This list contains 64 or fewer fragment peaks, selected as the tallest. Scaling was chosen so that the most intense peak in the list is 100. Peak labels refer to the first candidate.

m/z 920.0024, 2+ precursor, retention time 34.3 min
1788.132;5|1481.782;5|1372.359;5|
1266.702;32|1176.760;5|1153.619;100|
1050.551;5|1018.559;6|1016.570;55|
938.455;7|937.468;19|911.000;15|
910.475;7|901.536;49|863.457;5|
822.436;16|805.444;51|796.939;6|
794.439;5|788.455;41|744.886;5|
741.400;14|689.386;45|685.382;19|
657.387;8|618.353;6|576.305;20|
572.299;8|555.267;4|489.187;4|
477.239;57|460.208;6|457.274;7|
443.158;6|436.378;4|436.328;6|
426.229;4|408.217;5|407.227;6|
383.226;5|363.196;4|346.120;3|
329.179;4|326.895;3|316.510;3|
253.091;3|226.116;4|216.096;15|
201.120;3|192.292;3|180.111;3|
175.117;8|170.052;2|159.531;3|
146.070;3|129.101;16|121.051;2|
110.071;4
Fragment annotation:
110.07	imm H
175.12	y1
201.12	a2
216.10	int(SQ)
253.09	int(HD)
329.18	int(SQI)
363.20	y3
426.23	b4-H2O
457.27	int(KSQI)
460.21	y5-NH3
477.24	y5
555.27	b5-NH3
572.30	b5
576.31	y6
657.39	a6
685.38	b6
689.39	y7
741.40	y14^2
788.46	y8
794.44	a7
796.94	y15-NH3^2
805.44	y15^2
822.44	b7
901.54	y9
911.00	p-NH3^2
937.47	b8
1016.57	y10
1050.55	b9
1153.62	y11
1266.70	y12
1481.78	y14
Possible identities:
1) LDKSQIHDIVLVGGSTR via the M+1 peak (confidence 0.90)
Formula: C79H136N24O26
Calculated monoisotopic mass: 1837.0058 Da
Backbone bonds with an ion: 12 of 16
Protein: Heat shock cognate 71 kDa protein (HSPA8, P11142)
Protein positions: 326-342
Taxon: Homo sapiens
Measured neutral mass: 1837.990 Da (M+1 peak)
Stretches of unproven order: L1-D2, S4-Q5, S15-T16

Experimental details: The sample under study is from Homo sapiens. Proteolysis: trypsin. Fragmentation: HCD.